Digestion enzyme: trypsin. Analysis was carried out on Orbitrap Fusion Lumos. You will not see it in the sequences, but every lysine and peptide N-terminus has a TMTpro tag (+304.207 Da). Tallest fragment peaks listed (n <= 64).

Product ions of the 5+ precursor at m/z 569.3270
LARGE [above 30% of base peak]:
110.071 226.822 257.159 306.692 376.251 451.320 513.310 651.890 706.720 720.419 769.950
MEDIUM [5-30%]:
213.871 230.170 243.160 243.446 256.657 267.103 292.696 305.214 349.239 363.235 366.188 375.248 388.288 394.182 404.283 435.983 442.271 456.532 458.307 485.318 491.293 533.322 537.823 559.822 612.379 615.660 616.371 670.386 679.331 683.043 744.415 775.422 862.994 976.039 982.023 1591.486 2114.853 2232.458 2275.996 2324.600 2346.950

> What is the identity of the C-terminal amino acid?
It is arginine (R).

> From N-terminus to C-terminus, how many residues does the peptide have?
The peptide is 21 residues long.

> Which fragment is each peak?
458.307: y4+; 670.386: y6+ +PD; 616.371: y8++ +EK; 651.890: y9++ +A; 720.419: y10++ +H; 769.950: y11++ +V; 862.994: y12++ +W; 683.043: y16+++; 706.720: y17+++ +A; 744.415: y18+++ +I; 376.251: b1+ +A; 513.310: b2+ +H; 257.159: b2++; 612.379: b3+ +V; 306.692: b3++; 363.235: b4++ +I; 491.293: b8++; 559.822: b9++ +H; 485.318: a2+; 110.071: H immonium; 305.214: cleaved tag

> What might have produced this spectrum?
AHVIAGAGHWVHAEKPDAVLR
Probability: 99%

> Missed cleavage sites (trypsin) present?
There are none.

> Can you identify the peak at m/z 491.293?
For m/z 491.293, the assignment is b8++: the first 8 residues (AHVIAGAG), charge 2+.

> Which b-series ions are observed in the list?
b1, b2, b3, b4, b8 and b9.

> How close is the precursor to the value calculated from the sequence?
The theoretical m/z is 569.3275, which gives an error of -0.9 ppm.